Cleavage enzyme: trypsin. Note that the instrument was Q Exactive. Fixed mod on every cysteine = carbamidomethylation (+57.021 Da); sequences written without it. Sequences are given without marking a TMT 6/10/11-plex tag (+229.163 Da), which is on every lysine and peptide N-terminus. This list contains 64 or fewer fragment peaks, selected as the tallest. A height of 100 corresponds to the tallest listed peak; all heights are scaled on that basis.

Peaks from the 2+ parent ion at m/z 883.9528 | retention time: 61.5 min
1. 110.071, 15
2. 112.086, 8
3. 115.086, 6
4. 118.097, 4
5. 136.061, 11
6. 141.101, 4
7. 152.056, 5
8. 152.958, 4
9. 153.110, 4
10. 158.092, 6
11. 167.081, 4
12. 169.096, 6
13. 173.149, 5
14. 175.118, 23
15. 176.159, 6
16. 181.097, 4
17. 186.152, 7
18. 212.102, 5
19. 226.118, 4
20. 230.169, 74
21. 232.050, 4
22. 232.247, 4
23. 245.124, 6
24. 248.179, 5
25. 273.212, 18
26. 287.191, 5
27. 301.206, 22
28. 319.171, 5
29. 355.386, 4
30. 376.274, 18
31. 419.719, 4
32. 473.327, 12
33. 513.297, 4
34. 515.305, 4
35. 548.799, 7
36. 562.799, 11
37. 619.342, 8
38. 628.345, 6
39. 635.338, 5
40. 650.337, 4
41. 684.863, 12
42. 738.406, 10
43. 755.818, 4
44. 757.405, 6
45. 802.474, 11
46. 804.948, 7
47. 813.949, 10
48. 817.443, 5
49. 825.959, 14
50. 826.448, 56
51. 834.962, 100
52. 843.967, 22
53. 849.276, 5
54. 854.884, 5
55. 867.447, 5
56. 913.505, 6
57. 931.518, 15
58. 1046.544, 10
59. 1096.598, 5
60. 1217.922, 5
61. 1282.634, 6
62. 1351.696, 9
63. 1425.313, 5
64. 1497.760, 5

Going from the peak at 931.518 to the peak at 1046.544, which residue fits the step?
The spacing comes out at 115.026. That corresponds to aspartate (D), residue mass 115.027.

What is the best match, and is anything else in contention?
APS(ph)RDEGSLLLGSR (confident, 99%)

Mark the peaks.
834.962: parent-H3PO4 2+
230.169: intact tag
175.118: y(1)
301.206: b(1)
273.212: a(1)
931.518: y(9)
684.863: y(13)-H3PO4 2+
802.474: y(8)
562.799: b(9)-H3PO4 2+
1046.544: y(10)
738.406: b(5)-H3PO4
112.086: immonium R-NH3
619.342: b(10)-H3PO4 2+
158.092: y(1)-NH3
245.124: y(2)-NH3
913.505: y(9)-H2O
867.447: b(6)-H3PO4
319.171: y(3)

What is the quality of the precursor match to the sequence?
The deviation from the calculated m/z of 883.9536 is -0.9 ppm.

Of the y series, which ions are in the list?
y1, y3, y8, y9 and y10.